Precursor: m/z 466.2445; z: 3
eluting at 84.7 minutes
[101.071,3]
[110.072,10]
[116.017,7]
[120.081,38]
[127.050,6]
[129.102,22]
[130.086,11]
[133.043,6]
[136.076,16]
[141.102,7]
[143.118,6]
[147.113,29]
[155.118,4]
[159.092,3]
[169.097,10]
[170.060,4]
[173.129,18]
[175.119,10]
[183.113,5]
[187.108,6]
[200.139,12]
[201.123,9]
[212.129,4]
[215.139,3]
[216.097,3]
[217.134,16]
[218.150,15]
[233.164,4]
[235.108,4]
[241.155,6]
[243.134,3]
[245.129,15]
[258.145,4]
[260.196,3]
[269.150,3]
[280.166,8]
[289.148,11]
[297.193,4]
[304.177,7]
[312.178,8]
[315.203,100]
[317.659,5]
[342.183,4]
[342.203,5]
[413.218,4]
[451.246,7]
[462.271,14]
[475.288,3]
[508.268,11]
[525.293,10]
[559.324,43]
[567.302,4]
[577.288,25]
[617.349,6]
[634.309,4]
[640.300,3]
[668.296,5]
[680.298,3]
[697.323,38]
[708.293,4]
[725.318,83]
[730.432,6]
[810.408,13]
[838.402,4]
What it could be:
- RFFGC(+57.02)GLPFPAK [confident]
Elemental formula: C67H97N17O14S
Precursor error: -0.4 ppm
Cleavages seen: 10 of 11
From protein: Arsenite methyltransferase (zgc:153372, A0A8C4E4D1)
Location: 57-68
Observed mass: 1395.712 Da
Residues whose order the peaks leave open: R1-F2
Marked peaks:
mz,ion
315.203,y3
725.318,b6
559.324,y5
697.323,a6
120.081,imm(F)
147.113,y1
129.102,y1-H2O
217.134,int(PF-CO)
218.150,y2
245.129,int(PF)
462.271,y4
810.408,a7
200.139,y2-H2O
130.086,y1-NH3
508.268,b4
169.097,int(PA)
201.123,y2-NH3
280.166,y5++
451.246,b3
304.177,b2
141.102,int(PA-CO)
133.043,imm(C(cam))
668.296,b5
297.193,y3-H2O
838.402,b7
413.218,int(PFPA)
708.293,b6-NH3
342.183,int(PFP)
640.300,a5

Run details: The sample under study is from Dicentrarchus labrax. The sample: material: liver; time: 85 days of feeding. The proteins were cleaved with trypsin. Instrument used: Q Exactive.